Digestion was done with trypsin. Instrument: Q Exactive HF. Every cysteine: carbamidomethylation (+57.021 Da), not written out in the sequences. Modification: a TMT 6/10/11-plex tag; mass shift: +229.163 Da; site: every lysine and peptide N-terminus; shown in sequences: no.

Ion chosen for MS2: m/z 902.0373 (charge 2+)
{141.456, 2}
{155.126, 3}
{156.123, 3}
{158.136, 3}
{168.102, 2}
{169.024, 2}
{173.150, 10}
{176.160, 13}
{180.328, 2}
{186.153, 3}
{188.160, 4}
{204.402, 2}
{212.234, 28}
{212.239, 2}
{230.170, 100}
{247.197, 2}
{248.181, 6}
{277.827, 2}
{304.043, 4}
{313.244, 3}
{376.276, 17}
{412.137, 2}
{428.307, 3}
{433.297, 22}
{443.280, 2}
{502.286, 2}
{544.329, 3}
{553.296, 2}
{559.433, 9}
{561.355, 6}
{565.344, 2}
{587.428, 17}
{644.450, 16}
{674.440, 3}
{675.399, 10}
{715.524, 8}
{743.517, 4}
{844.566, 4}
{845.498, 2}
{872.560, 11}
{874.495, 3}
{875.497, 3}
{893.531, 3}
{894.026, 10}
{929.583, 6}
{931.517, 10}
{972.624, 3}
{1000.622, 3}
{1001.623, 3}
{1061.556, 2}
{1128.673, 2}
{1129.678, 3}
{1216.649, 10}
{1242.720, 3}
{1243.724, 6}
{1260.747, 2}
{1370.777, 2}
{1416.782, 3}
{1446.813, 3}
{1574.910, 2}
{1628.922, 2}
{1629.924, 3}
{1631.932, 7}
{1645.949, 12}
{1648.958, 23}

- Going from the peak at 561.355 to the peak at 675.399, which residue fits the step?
  The spacing of 114.044 matches asparagine (N), whose residue mass is 114.043.

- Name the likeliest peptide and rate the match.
  KGVEGAQNQGK
Match confidence: 99%
Also possible: none in contention

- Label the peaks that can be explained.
  230.170 is tag ion | 376.276 is y1 | 433.297 is y2 | 544.329 is y3-NH3 | 559.433 is a1 | 561.355 is y3 | 587.428 is b1 | 644.450 is b2 | 675.399 is y4 | 715.524 is a3 | 743.517 is b3 | 844.566 is a4 | 872.560 is b4 | 874.495 is y6 | 875.497 is y6 iso1 | 893.531 is parent-NH3++ | 929.583 is b5 | 931.517 is y7 | 972.624 is a6 | 1000.622 is b6 | 1128.673 is b7 | 1129.678 is b7 iso1 | 1216.649 is y10 | 1242.720 is b8 | 1370.777 is b9